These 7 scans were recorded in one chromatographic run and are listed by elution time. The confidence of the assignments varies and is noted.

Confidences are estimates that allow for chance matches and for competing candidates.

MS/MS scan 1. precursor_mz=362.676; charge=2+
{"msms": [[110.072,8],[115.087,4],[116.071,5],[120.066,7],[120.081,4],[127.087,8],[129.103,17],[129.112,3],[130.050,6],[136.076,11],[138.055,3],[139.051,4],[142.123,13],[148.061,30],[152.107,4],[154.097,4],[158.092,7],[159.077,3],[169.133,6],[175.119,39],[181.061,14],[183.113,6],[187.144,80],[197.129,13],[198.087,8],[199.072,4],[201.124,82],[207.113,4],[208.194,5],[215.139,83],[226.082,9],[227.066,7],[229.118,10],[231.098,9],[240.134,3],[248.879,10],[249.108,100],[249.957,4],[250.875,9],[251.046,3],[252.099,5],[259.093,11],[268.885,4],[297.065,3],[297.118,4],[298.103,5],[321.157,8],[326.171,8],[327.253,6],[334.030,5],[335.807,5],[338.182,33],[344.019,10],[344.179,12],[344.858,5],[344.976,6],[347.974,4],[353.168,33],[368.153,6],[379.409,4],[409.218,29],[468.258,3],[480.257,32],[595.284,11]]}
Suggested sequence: no confident match

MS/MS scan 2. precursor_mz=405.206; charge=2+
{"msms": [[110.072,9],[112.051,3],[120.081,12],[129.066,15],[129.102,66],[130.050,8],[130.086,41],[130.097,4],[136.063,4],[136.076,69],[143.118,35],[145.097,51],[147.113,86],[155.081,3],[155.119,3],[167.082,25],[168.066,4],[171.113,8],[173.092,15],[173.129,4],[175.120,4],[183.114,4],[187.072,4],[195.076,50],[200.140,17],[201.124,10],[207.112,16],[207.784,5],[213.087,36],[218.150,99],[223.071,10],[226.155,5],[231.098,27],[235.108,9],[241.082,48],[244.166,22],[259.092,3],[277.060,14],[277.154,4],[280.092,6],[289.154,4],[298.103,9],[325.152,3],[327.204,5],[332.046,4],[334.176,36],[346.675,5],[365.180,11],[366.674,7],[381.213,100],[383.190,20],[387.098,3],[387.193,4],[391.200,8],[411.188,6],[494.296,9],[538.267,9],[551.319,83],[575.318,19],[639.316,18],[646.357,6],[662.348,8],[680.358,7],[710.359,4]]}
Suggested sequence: EEGLYAK
ID confidence: 0.98
Close rivals: n/a
Formula: C36H56N8O13
Cleavages seen: 6 of 6
Fragment ions: 381.213 y3, 218.150 y2, 147.113 y1, 551.319 y5, 136.076 imm Y, 129.102 y1-H2O, 241.082 b2-H2O, 130.086 y1-NH3, 334.176 internal-GLY, 143.118 internal-GL-CO, 231.098 a2, 200.140 y2-H2O, 207.112 internal-YA-CO, 201.124 y2-NH3, 235.108 internal-YA, 494.296 y4, 298.103 b3-H2O, 171.113 internal-GL, 662.348 y6-H2O, 680.358 y6, 411.188 b4-H2O, 277.154 internal-LY, 187.072 internal-EG, 259.092 b2

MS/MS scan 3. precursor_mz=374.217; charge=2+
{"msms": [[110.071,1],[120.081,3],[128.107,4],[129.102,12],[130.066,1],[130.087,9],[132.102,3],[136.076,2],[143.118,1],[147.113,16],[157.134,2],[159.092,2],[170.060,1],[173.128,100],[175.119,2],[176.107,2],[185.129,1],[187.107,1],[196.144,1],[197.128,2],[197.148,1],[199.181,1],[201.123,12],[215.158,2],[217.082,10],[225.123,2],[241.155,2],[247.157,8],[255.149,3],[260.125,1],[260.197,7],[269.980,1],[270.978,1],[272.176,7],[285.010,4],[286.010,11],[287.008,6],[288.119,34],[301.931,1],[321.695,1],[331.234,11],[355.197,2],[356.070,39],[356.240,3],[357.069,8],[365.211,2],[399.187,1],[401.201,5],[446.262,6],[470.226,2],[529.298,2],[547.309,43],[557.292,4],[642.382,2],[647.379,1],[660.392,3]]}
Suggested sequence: SLTDAIK
ID confidence: 0.95
Close rivals: n/a
Formula: C32H58N8O12
Cleavages seen: 6 of 6
Fragment ions: 173.128 a2, 547.309 y5, 288.119 internal-TDA, 147.113 y1, 201.123 b2, 129.102 y1-H2O, 331.234 y3, 217.082 internal-TD, 130.087 y1-NH3, 260.197 y2, 446.262 y4, 401.201 internal-LTDA, 660.392 y6, 157.134 internal-AI-CO, 470.226 b5-H2O, 642.382 y6-H2O, 365.211 precursor-H2O(2+), 529.298 y5-H2O, 321.695 y6-H2O(2+), 399.187 b4-H2O, 185.129 internal-AI

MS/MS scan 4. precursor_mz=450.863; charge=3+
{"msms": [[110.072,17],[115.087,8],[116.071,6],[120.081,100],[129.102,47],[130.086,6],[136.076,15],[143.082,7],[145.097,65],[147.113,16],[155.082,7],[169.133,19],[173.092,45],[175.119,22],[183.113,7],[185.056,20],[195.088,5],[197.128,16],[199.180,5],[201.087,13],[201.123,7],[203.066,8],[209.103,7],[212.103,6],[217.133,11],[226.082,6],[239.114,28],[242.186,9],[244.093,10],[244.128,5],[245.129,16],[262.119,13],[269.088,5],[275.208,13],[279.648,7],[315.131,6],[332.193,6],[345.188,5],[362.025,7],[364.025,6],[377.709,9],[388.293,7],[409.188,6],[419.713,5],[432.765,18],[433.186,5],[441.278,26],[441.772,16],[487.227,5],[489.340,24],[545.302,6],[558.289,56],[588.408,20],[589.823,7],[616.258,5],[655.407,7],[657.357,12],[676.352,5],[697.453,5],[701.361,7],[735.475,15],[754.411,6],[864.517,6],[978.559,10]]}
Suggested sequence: no confident match
Part of the spectrum fits: TAAENEFVTLKK, charge 3, m/z 450.91; its peaks: 147.113 y1, 173.092 b2, 244.128 b3, 275.208 y2, 388.293 y3, 489.340 y4, 588.408 y5, 616.258 b6, 735.475 y6, 864.517 y7, 978.559 y8

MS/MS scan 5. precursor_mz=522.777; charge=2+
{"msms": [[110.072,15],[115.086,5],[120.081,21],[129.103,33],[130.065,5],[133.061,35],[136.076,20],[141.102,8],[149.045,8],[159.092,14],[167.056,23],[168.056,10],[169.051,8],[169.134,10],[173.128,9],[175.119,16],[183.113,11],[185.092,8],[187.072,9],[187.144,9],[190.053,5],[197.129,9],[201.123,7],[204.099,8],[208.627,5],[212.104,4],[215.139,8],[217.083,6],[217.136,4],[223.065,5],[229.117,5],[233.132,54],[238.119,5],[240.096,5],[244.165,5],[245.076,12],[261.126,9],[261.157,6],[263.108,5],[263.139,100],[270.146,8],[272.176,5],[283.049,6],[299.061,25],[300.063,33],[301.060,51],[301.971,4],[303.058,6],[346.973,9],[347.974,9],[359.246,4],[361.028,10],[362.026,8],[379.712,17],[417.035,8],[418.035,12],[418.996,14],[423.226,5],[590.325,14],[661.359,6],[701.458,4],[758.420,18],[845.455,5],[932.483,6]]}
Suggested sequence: unassigned

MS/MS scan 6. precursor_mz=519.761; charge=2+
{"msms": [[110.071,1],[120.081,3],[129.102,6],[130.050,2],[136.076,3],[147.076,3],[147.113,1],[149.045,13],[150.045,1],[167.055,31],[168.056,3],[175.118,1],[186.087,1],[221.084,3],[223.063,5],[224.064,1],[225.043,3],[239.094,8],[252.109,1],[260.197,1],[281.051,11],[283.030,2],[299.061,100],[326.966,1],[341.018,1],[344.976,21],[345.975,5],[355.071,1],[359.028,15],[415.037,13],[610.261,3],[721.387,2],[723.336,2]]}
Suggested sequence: unknown

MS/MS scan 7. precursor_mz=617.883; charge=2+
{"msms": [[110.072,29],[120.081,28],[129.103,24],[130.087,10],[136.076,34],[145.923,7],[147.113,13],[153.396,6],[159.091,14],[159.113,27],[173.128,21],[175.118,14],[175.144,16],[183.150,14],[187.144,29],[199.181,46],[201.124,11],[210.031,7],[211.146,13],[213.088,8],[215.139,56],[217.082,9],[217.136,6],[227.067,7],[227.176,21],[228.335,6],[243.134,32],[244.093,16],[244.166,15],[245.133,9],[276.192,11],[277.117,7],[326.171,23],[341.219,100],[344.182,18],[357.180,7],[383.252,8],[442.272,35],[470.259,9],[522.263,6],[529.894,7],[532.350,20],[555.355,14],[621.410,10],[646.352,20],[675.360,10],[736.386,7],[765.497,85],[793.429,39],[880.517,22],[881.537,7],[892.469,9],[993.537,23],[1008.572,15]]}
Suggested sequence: LLQDPIIGPLR
ID confidence: 0.90
Close rivals: n/a
Formula: C57H99N15O15
Cleavages seen: 6 of 10
Fragment ions: 765.497 y7, 199.181 a2, 442.272 y4, 326.171 internal-DPI, 880.517 y8, 227.176 b2, 1008.572 y9, 175.118 y1, 555.355 y5, 470.259 b4, 383.252 y7(2+)

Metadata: Peptides were produced with trypsin as the protease. How were the spectra acquired? On Q Exactive, using HCD.